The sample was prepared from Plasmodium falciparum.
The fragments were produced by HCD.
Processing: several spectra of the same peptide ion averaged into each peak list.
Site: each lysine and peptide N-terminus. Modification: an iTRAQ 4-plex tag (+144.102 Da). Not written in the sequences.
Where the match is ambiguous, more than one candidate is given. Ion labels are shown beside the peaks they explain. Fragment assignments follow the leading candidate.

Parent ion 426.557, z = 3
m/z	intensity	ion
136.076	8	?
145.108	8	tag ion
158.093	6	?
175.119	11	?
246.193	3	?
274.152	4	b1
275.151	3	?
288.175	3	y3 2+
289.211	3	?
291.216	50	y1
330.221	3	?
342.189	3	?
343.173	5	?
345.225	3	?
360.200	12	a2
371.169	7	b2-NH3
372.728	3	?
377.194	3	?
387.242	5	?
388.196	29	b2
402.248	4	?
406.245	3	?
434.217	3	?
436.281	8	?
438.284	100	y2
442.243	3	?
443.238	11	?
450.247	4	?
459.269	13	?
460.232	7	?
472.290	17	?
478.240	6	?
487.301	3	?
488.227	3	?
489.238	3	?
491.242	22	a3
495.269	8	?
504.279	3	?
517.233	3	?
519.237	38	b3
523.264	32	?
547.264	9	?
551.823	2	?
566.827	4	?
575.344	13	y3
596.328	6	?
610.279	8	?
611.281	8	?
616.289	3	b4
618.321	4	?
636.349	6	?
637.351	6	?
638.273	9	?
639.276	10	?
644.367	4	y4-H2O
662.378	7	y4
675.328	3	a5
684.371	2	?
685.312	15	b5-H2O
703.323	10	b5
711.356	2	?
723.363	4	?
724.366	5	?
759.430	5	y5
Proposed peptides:
1) ENMPSHFK	0.99
Modified residues: only the fixed ones | Calculated mass: 1276.6478 Da